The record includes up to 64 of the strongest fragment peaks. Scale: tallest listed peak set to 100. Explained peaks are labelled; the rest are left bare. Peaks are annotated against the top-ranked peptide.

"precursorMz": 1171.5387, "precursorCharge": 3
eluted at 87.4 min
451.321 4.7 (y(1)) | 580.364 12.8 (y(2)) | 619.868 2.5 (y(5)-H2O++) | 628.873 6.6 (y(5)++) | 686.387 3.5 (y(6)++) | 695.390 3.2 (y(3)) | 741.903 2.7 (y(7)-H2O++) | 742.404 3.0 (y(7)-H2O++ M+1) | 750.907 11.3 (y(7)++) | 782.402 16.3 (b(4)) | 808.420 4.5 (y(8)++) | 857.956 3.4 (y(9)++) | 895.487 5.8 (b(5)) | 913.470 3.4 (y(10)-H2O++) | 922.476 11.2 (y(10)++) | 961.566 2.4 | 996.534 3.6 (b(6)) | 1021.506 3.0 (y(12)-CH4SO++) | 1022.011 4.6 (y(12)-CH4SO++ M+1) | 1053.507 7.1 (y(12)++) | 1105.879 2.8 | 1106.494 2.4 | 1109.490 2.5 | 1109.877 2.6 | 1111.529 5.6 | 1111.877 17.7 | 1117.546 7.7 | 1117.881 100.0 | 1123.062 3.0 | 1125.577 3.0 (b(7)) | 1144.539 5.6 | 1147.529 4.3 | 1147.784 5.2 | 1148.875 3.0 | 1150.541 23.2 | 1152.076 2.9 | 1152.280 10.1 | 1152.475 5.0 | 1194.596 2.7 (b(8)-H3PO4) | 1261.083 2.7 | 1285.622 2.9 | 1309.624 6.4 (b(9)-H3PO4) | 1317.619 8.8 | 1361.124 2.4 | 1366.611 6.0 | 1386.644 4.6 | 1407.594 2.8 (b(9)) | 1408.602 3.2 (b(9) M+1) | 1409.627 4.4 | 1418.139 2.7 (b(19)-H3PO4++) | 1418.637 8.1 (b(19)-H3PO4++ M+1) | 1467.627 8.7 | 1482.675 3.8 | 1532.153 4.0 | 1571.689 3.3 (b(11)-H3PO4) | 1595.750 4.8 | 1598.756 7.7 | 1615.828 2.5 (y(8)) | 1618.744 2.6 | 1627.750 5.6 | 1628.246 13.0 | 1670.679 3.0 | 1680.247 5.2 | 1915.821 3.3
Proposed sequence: [+304.2071]-FNTDLTES[+79.9663]DM[+15.9949]DEVDEDEK[+304.2071]DEK[+304.2071] [firm]
PTMs: a TMTpro tag on the N-terminus, phosphorylation on S8, oxidation on M10, a TMTpro tag on K18 and a TMTpro tag on K21
Error: +1.4 ppm
Backbone bonds with an ion: 14 of 20
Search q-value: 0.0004
Protein: Mannose-6-phosphate isomerase, putative (PF3D7_0801800, Q8IAL6)
Taxon: Plasmodium falciparum
Measured neutral mass: 3511.594 Da
Residues the ladder does not order: F1-D4, S8-D9, M10-D11, E17-K18

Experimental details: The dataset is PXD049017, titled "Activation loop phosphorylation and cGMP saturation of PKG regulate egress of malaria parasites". The biological material was derived from Plasmodium falciparum 3D7. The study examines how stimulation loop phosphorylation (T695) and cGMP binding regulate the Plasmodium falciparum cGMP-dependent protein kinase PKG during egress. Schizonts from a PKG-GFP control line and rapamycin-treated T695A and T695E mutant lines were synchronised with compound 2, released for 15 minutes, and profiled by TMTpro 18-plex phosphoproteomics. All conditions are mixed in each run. The sample: strain: 3D7; material: schizonts; treatment: compound 2 for 2 h then washout for 15 min; extract: phosphopeptides (SMOAC TiO2 and Fe-NTA), high pH reversed-phase fraction; tmt mix: PKG-GFP control, pkg T695A and pkg T695E lines (rapamycin treated), 3 biological x 2 technical replicates; fraction: 4. Protein digestion was performed with trypsin. Instrument: Orbitrap Eclipse, CID.